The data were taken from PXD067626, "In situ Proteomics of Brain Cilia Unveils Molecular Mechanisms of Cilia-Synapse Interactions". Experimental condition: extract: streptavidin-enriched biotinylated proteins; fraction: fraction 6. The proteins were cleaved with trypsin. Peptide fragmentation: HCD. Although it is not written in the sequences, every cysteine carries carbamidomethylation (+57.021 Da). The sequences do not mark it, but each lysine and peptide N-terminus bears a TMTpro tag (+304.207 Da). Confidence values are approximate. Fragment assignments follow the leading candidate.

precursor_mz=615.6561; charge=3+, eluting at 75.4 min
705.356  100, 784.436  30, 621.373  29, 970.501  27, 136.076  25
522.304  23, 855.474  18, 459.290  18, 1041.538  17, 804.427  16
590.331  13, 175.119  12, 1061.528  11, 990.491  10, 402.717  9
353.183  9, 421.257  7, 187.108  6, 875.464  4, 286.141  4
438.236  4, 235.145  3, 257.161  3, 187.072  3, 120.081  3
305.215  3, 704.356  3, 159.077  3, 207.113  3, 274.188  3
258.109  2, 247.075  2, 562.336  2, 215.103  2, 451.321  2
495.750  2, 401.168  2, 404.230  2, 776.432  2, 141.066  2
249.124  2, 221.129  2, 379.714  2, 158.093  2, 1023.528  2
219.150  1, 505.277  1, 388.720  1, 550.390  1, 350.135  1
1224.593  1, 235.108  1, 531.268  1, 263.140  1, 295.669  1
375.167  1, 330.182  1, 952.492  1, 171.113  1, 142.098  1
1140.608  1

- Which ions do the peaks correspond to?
    175.12 y1
  274.19 y2
  421.26 y3
  522.30 y4
  621.37 y5
  784.44 y6
  855.47 y7
  970.50 y8
  1041.54 y9
  1140.61 y10
  459.29 b2
  590.33 b3
  705.36 b4
  804.43 b5
  875.46 b6
  990.49 b7
  1061.53 b8
  1224.59 b9
  158.09 y1-NH3
  257.16 y2-NH3
  404.23 y3-NH3
  505.28 y4-NH3
  952.49 y8-H2O
  1023.53 y9-H2O
  562.34 a3
  776.43 a5
  159.08 internal AD-CO
  171.11 internal VA
  187.07 internal AD
  187.11 internal DV-CO
  207.11 internal AY-CO
  215.10 internal DV
  221.13 internal TF-CO
  235.11 internal AY
  235.15 internal YV-CO
  247.08 internal MD
  249.12 internal TF
  258.11 internal ADA
  263.14 internal YV
  286.14 internal DVA
  350.14 internal DAY
  401.17 internal DVAD
  120.08 imm. F
  136.08 imm. Y
  305.22 intact tag

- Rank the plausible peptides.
  PGMDVADAYVTFVR
Conf.: 0.99

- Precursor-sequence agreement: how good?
  Against the calculated m/z of 615.6560, the error is +0.1 ppm.

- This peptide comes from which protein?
  Calcium-dependent secretion activator 1 (Cadps, Q80TJ1), residues 1227 to 1240.

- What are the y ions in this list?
  y1, y2, y3, y4, y5, y6, y7, y8, y9 and y10.